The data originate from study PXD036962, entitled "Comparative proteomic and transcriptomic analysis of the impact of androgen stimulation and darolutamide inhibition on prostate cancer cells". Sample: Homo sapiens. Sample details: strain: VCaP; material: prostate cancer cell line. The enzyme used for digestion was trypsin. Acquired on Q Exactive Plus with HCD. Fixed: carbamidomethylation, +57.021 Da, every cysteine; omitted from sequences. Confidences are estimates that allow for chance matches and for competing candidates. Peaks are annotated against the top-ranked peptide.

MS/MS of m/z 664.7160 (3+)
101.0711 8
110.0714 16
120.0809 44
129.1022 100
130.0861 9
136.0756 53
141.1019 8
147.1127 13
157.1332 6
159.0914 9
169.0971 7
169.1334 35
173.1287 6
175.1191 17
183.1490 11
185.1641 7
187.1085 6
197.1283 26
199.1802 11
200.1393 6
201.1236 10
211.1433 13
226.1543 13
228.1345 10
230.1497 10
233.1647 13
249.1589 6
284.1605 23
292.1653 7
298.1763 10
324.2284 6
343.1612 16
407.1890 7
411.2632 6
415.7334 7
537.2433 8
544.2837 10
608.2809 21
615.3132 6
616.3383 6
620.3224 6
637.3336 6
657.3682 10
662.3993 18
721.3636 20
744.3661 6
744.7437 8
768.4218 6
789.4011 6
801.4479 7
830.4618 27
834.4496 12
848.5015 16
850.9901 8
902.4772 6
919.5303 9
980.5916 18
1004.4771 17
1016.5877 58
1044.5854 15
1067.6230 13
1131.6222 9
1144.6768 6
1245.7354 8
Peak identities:
101.0711  imm Q
120.0809  imm F
136.0756  imm Y
175.1191  y1
292.1653  b2
343.1612  int DIN
407.1890  b3
616.3383  b11++
657.3682  b12-NH3++
662.3993  y5
848.5015  y7
850.9901  y15++
919.5303  y8
1016.5877  y9
1144.6768  y10
1245.7354  y11
ID: YKDINITKPASVFVQLR - confident
Mods: none
Molecular formula: C92H150N24O25
Precursor mass error: +2.9 ppm
Intensity explained: 32%
Backbone bonds with an ion: 10 of 16
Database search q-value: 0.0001
Organism: Homo sapiens